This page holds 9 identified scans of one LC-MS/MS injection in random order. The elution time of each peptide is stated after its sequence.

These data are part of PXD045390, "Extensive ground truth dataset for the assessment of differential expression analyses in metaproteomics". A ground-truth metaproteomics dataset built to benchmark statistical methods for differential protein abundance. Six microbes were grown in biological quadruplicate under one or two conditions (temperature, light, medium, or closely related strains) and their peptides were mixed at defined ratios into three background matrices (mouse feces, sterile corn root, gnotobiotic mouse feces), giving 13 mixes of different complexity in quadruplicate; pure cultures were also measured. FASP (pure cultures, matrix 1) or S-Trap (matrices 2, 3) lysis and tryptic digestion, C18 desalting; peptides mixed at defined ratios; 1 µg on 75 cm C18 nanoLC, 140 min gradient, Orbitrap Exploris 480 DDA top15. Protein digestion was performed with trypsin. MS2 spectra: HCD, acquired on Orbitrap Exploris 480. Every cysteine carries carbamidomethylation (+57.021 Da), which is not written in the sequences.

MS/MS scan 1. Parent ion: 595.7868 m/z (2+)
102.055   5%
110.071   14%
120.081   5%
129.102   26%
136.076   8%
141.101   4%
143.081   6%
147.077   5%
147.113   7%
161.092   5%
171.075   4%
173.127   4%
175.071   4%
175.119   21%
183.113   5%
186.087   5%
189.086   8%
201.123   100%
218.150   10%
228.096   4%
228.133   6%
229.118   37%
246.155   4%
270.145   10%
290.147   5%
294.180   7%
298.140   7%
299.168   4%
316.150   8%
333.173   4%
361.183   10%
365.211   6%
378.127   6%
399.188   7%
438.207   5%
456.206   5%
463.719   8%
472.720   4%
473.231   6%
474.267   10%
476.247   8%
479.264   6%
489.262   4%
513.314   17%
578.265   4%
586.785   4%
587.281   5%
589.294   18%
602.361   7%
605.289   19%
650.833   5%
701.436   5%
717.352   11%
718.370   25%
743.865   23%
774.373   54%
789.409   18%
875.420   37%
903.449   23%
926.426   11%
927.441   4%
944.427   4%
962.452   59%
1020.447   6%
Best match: DLSTGQDLADR, very high
Peaks accounted for:
* 175.12 = y1
* 290.15 = y2
* 361.18 = y3
* 474.27 = y4
* 589.29 = y5
* 717.35 = y6
* 774.37 = y7
* 875.42 = y8
* 962.45 = y9
* 229.12 = b2
* 316.15 = b3
* 472.72 = y9-H2O++
* 298.14 = b3-H2O
* 399.19 = b4-H2O
* 456.21 = b5-H2O
* 201.12 = a2
* 586.79 = precursor-H2O++
* 161.09 = internal ST-CO
* 171.08 = internal ST-H2O
* 186.09 = internal GQ
* 189.09 = internal ST
* 587.28 = precursor-H2O++ isotope
Looks chimeric with: SSLNALETEAR/2 at m/z 595.80, with b2 175.07, y2 246.16, b5 473.23, y4 476.25, y5 605.29, y6 718.37, y7 789.41, y8 903.45
tR = 58.1 min

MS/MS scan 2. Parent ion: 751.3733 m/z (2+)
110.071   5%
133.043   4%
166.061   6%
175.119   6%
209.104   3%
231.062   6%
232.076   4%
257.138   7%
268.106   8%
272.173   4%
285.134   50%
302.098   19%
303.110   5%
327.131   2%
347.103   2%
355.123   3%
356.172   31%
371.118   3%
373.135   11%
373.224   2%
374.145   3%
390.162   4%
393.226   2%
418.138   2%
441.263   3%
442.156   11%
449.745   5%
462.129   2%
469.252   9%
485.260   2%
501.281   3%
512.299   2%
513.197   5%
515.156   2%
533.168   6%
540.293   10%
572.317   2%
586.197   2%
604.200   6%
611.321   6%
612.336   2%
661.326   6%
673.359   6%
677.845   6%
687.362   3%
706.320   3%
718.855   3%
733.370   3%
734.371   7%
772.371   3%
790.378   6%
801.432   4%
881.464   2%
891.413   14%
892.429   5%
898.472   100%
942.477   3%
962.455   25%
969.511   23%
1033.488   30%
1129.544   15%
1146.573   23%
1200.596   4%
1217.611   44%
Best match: FHALAATEATGEGAR, very high
Peaks accounted for:
* 175.12 = y1
* 661.33 = y7
* 891.41 = y9
* 962.46 = y10
* 1033.49 = y11
* 1146.57 = y12
* 1217.61 = y13
* 677.85 = y14++
* 285.13 = b2
* 356.17 = b3
* 469.25 = b4
* 540.29 = b5
* 1129.54 = y12-NH3
* 1200.60 = y13-NH3
* 257.14 = a2
* 441.26 = a4
* 512.30 = a5
* 209.10 = internal HA
* 393.23 = internal HALA
* 110.07 = immonium H
Looks chimeric with: DDAACAPGATAGATPR/2 at m/z 751.34, with b2 231.06, y2 272.17, b3 302.10, b4 373.14, y5 501.28, b5 533.17, y6 572.32, b6 604.20, y7 673.36, y10 898.47, y11 969.51
tR = 49.1 min

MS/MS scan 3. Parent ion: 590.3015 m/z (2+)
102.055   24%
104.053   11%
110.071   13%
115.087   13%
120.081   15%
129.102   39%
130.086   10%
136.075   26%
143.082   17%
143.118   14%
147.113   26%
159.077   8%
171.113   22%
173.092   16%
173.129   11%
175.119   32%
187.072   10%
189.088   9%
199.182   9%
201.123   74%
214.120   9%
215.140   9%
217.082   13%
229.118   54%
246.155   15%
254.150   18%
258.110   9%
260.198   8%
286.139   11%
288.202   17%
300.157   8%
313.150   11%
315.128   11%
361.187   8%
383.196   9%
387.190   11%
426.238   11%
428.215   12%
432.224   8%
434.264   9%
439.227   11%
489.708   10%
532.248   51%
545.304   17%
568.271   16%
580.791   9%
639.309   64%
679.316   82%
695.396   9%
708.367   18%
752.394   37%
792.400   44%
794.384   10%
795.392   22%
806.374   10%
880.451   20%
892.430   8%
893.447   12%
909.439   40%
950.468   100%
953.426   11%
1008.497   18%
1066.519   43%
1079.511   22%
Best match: IGEQIAETYR, very high
Peaks accounted for:
* 175.12 = y1
* 439.23 = y3
* 568.27 = y4
* 639.31 = y5
* 752.39 = y6
* 880.45 = y7
* 1066.52 = y9
* 171.11 = b2
* 300.16 = b3
* 428.22 = b4
* 143.12 = a2
* 315.13 = internal GEQ
* 102.06 = immonium E
* 136.08 = immonium Y
tR = 60.8 min

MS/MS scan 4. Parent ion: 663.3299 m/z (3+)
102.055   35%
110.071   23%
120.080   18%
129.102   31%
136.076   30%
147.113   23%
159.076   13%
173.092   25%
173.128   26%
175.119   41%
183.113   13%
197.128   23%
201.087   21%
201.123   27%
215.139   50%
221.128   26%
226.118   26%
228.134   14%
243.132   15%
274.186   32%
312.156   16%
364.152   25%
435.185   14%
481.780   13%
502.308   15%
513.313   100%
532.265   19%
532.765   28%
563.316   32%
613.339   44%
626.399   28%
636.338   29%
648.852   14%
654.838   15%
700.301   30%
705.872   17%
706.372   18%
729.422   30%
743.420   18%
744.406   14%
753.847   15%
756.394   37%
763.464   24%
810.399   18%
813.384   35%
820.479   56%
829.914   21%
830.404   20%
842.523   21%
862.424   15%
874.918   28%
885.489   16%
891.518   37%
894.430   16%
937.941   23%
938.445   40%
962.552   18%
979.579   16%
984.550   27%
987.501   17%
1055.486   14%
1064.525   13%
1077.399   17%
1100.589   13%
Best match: LSEM[Oxidation]TNSETHLNIVEVR, very high
Peaks accounted for:
* 175.12 = y1
* 274.19 = y2
* 502.31 = y4
* 729.42 = y6
* 842.52 = y7
* 979.58 = y8
* 648.85 = y11++
* 705.87 = y12++
* 756.39 = y13++
* 829.91 = y14++
* 894.43 = y15++
* 937.94 = y16++
* 201.12 = b2
* 962.55 = y8-NH3
* 481.78 = y8-NH3++
* 183.11 = b2-H2O
* 312.16 = b3-H2O
* 173.13 = a2
* 102.06 = immonium E
* 110.07 = immonium H
* 706.37 = y12++ isotope
* 938.45 = y16++ isotope
tR = 71.0 min

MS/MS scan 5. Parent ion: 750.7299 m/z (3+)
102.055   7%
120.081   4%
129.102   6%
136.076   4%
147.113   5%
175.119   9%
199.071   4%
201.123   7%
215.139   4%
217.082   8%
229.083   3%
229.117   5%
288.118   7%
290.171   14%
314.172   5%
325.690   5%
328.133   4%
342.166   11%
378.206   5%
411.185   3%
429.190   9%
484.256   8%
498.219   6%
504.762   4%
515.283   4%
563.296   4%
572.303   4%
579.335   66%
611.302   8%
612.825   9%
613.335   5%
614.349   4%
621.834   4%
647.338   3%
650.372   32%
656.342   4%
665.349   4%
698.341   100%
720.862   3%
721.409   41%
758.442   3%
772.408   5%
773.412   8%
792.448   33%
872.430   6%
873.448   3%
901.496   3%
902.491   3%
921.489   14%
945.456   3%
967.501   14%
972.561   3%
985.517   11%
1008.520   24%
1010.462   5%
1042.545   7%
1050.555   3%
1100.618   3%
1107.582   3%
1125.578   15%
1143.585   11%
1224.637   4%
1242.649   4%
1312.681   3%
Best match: [Acetyl]-ADLSSLKDLGTVSEAAAPAHVR, very high
Peaks accounted for:
* 175.12 = y1
* 579.34 = y5
* 290.17 = y5++
* 650.37 = y6
* 325.69 = y6++
* 721.41 = y7
* 792.45 = y8
* 921.49 = y9
* 1008.52 = y10
* 504.76 = y10++
* 1107.58 = y11
* 229.08 = b2
* 342.17 = b3
* 872.43 = b8
* 985.52 = b9
* 1042.55 = b10
* 1143.59 = b11
* 572.30 = b11++
* 1242.65 = b12
* 621.83 = b12++
* 665.35 = b13++
* 902.49 = y18-H2O++
* 411.19 = b4-H2O
* 498.22 = b5-H2O
* 611.30 = b6-H2O
* 967.50 = b9-H2O
* 484.26 = b9-H2O++
* 1125.58 = b11-H2O
* 563.30 = b11-H2O++
* 1224.64 = b12-H2O
* 612.83 = b12-H2O++
* 656.34 = b13-H2O++
* 720.86 = b14-H2O++
* 314.17 = a3
* 199.07 = internal SE-H2O
* 201.12 = internal LS
* 217.08 = internal SE
* 229.12 = internal DL
* 288.12 = internal SEA
* 102.06 = immonium E
tR = 101.0 min

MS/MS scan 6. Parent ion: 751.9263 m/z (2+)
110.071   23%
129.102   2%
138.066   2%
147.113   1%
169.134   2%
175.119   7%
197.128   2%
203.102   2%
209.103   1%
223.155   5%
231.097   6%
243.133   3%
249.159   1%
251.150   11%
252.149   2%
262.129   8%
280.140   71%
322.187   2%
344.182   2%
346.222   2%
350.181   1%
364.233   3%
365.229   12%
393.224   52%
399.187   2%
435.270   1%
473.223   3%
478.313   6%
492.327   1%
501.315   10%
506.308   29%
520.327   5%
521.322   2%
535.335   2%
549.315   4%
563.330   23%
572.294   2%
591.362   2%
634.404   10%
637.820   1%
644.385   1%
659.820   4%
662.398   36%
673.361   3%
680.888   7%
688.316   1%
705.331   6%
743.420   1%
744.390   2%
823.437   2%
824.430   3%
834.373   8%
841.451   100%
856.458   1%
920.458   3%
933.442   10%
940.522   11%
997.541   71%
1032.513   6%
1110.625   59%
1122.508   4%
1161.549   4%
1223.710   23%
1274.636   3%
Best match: AAHLLGVPAGDNVIR, very high
Peaks accounted for:
* 175.12 = y1
* 501.32 = y4
* 673.36 = y6
* 841.45 = y8
* 940.52 = y9
* 997.54 = y10
* 1110.63 = y11
* 1223.71 = y12
* 680.89 = y13++
* 280.14 = b3
* 393.22 = b4
* 506.31 = b5
* 563.33 = b6
* 662.40 = b7
* 823.44 = y8-H2O
* 824.43 = y8-NH3
* 262.13 = b3-H2O
* 644.39 = b7-H2O
* 365.23 = a4
* 478.31 = a5
* 535.34 = a6
* 634.40 = a7
* 169.13 = internal VP-CO
* 197.13 = internal VP
* 209.10 = internal AH
* 223.16 = internal HL-CO
* 251.15 = internal HL
* 322.19 = internal AHL
* 364.23 = internal HLL
* 435.27 = internal AHLL
* 110.07 = immonium H
tR = 72.8 min

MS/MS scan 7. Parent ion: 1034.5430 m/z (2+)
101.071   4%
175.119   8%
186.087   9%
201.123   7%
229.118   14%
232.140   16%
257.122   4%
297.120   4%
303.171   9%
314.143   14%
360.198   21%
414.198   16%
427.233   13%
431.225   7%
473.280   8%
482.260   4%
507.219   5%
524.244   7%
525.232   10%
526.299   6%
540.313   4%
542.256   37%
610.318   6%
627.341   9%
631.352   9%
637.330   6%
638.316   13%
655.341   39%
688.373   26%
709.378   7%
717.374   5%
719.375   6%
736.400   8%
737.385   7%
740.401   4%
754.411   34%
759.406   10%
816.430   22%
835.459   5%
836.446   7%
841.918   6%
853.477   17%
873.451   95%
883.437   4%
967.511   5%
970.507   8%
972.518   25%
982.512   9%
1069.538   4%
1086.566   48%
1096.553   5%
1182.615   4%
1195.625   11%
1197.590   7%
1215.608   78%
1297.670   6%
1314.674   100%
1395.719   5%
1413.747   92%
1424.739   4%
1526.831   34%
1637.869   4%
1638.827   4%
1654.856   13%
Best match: DLGQQIVVENVGGAGGTLGAGR, very high
Peaks accounted for:
* 175.12 = y1
* 232.14 = y2
* 360.20 = y4
* 473.28 = y5
* 631.35 = y7
* 688.37 = y8
* 759.41 = y9
* 816.43 = y10
* 873.45 = y11
* 972.52 = y12
* 1086.57 = y13
* 1215.61 = y14
* 1314.67 = y15
* 1413.75 = y16
* 1526.83 = y17
* 229.12 = b2
* 414.20 = b4
* 542.26 = b5
* 655.34 = b6
* 754.41 = b7
* 853.48 = b8
* 982.51 = b9
* 1096.55 = b10
* 1195.63 = b11
* 1069.54 = y13-NH3
* 1197.59 = y14-H2O
* 1395.72 = y16-H2O
* 1637.87 = y18-NH3
* 524.24 = b5-H2O
* 525.23 = b5-NH3
* 637.33 = b6-H2O
* 638.32 = b6-NH3
* 736.40 = b7-H2O
* 737.39 = b7-NH3
* 835.46 = b8-H2O
* 836.45 = b8-NH3
* 201.12 = a2
* 627.34 = a6
* 186.09 = internal GQ
* 257.12 = internal QQ
* 314.14 = internal GQQ
* 101.07 = immonium Q
tR = 101.7 min

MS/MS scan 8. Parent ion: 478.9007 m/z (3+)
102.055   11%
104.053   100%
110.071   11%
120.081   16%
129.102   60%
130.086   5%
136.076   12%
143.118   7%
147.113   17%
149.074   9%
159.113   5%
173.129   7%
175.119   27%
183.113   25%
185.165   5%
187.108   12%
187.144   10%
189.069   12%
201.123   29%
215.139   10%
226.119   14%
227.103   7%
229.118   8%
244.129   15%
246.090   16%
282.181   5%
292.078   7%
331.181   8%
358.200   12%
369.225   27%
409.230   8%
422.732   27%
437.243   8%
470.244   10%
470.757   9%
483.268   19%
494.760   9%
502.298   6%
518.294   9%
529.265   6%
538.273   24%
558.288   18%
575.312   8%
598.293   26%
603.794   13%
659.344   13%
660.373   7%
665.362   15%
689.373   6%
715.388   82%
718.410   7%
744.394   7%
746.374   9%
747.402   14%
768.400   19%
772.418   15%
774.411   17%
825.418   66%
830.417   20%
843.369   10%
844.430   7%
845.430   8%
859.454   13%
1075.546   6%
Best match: EVMSDVDEQVRK, very high
Peaks accounted for:
* 147.11 = y1
* 774.41 = y6
* 437.24 = y7++
* 494.76 = y8++
* 1075.55 = y9
* 538.27 = y9++
* 603.79 = y10++
* 229.12 = b2
* 129.10 = y1-H2O
* 130.09 = y1-NH3
* 529.27 = y9-H2O++
* 102.06 = a1
* 201.12 = a2
* 104.05 = immonium M
Looks chimeric with: MGGLDNPPR/2 at m/z 478.74, with y1 175.12, b2 189.07, b3 246.09, y3 369.23, y4 483.27, y5 598.29, y7 768.40, y8 825.42
tR = 47.4 min

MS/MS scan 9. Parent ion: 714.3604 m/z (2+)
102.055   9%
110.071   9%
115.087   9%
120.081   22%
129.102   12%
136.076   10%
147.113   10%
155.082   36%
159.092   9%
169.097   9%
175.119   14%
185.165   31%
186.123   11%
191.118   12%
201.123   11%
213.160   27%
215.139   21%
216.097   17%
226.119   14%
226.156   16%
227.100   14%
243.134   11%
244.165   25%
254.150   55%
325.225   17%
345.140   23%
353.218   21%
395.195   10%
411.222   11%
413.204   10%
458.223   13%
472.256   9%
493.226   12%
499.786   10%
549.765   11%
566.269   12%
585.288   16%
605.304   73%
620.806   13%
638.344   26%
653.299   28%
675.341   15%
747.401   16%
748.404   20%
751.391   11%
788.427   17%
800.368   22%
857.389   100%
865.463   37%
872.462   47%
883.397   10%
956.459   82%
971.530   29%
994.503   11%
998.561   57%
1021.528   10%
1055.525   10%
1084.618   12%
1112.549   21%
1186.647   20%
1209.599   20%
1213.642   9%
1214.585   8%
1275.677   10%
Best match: FAPGVVGFSGYNGR, very high
Peaks accounted for:
* 175.12 = y1
* 566.27 = y5
* 653.30 = y6
* 800.37 = y7
* 857.39 = y8
* 956.46 = y9
* 1055.53 = y10
* 1112.55 = y11
* 1209.60 = y12
* 605.30 = y12++
* 472.26 = b5
* 191.12 = a2
* 226.12 = internal APG
* 254.15 = internal PGV
* 353.22 = internal PGVV
* 120.08 = immonium F
* 136.08 = immonium Y
Looks chimeric with: TNELVGWVQGTPK/2 at m/z 714.88, with y1 147.11, b2 216.10, y2 244.17, b3 345.14, b4 458.22, y8 872.46, y9 971.53, y10 1084.62
tR = 86.3 min